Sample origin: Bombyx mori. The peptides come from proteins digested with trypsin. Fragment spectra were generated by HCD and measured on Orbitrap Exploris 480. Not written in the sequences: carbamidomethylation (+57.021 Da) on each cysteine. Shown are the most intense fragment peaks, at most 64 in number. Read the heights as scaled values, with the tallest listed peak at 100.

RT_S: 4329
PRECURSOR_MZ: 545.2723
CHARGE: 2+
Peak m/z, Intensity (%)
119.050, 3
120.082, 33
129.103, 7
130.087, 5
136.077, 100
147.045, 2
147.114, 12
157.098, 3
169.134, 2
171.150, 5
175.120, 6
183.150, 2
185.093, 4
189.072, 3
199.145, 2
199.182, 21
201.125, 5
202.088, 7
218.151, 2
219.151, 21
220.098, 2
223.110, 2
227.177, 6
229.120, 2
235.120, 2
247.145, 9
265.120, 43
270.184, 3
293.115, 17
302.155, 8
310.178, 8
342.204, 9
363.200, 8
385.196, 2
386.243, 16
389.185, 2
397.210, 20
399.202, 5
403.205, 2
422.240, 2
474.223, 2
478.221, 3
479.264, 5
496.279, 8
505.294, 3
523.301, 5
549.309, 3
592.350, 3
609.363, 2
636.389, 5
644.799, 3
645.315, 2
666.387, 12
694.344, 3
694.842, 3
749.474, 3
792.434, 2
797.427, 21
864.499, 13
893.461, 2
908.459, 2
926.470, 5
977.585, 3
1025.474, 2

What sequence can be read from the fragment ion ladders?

The uncharged mass of the precursor at m/z 545.2723 (2+) is 1088.530 Da.

y series, read from the C-terminus, starting from water plus a proton (19.018):
y1 147.114: +128.096 = K
y2 310.178: +163.064 = Y
y3 397.210: +87.032 = S
y4 496.279: +99.069 = V
y5 609.363: +113.084 = L/I
y6 666.387: +57.024 = G
y7 797.427: +131.040 = M
y8 926.470: +129.043 = E
Going from the last y ion to the whole peptide (MH+): 163.07 = Y

Match = YEMGLVSYK, mass (calc.) = 1088.521 Da. The masses do not tell L from I, so that choice is not read from the ladders.

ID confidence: very high, 99%
Explained peaks: 129.10 is y1-H2O, 130.09 is y1-NH3, 136.08 is imm Y, 147.11 is y1, 189.07 is int(MG), 265.12 is a2, 270.18 is int(GLV), 293.12 is b2, 302.16 is int(MGL), 310.18 is y2, 397.21 is y3, 496.28 is y4, 609.36 is y5, 666.39 is y6, 797.43 is y7, 908.46 is y8-H2O, 926.47 is y8
Likely interfering peptide: LLDIIHPAAK, charge 2, m/z 545.84; its peaks: 218.15 is y2, 227.18 is b2, 342.20 is b3, 386.24 is y4, 523.30 is y5, 636.39 is y6, 749.47 is y7, 864.50 is y8, 977.59 is y9